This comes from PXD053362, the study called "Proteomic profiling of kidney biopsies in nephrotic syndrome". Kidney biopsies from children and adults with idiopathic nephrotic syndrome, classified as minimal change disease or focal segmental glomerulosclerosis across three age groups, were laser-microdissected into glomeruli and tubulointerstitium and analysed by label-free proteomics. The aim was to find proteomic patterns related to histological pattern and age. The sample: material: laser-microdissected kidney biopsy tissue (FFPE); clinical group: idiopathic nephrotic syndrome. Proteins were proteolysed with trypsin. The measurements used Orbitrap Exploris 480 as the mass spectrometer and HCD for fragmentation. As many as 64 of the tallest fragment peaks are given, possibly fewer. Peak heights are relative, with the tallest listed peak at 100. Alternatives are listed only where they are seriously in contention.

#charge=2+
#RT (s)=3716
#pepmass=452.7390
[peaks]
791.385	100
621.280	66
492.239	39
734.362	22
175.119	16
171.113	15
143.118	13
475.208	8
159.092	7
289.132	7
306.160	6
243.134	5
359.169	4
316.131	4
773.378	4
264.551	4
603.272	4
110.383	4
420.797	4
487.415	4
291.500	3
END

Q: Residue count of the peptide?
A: Peptide length = 7 residues.

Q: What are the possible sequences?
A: LGIEWMR (confident)

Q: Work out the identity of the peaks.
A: 791.385 is y6, 621.280 is y4, 492.239 is y3, 734.362 is y5, 175.119 is y1, 171.113 is b2, 143.118 is a2, 475.208 is y3-NH3, 159.092 is immonium W, 289.132 is y2-NH3, 306.160 is y2, 243.134 is int IE, 359.169 is y5-NH3^2, 316.131 is int EW, 773.378 is y6-H2O, 603.272 is y4-H2O

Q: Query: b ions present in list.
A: b2.

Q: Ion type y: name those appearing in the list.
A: y1, y2, y3, y4, y5 and y6.